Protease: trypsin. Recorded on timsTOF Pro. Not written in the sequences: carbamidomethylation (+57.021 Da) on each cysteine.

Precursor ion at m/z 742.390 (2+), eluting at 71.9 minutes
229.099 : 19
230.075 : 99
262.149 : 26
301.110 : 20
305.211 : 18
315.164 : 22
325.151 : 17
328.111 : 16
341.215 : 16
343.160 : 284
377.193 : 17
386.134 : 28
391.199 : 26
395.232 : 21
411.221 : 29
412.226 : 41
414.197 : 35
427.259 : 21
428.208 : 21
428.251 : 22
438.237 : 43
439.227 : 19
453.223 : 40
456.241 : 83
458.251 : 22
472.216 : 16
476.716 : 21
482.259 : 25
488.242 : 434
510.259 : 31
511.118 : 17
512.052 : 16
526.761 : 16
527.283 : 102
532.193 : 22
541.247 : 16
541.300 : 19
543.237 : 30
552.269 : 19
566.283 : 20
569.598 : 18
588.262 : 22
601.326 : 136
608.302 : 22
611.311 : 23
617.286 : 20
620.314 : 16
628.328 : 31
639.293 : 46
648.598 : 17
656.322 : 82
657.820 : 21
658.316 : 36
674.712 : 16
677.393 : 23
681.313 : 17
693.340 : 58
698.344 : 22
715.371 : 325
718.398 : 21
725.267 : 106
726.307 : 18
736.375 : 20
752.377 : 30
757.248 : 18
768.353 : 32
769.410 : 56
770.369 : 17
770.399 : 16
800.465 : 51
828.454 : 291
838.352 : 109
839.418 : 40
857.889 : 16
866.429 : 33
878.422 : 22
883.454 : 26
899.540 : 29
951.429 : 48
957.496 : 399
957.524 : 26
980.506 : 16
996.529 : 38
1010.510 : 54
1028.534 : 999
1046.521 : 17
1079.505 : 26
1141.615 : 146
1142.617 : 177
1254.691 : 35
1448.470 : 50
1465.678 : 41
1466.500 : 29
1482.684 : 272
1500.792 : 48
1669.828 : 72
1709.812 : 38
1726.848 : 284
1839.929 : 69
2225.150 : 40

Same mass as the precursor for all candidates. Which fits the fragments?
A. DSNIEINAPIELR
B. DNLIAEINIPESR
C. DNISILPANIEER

The answer is DNLIAEINIPESR, option B.

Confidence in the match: near certain
Fragment annotation: b(2)+ = 230.075 | y(2)+ = 262.149 | a(3)+ = 315.164 | b(3)-H2O+ = 325.151 | internal-NLI = 341.215 | b(3)+ = 343.160 | y(3)+ = 391.199 | a(4)+ = 428.251 | b(4)-H2O+ = 438.237 | b(4)+ = 456.241 | y(4)+ = 488.242 | b(5)-NH3+ = 510.259 | b(5)+ = 527.283 | y(5)+ = 601.326 | a(6)+ = 628.328 | b(6)-NH3+ = 639.293 | b(6)+ = 656.322 | y(6)-NH3+ = 698.344 | y(6)+ = 715.371 | b(7)-NH3+ = 752.377 | b(7)+ = 769.410 | y(7)+ = 828.454 | b(8)-NH3+ = 866.429 | b(8)+ = 883.454 | y(8)+ = 957.496 | b(9)+ = 996.529 | y(9)-H2O+ = 1010.510 | y(9)+ = 1028.534 | y(10)+ = 1141.615 | y(10)+ iso1 = 1142.617 | y(11)+ = 1254.691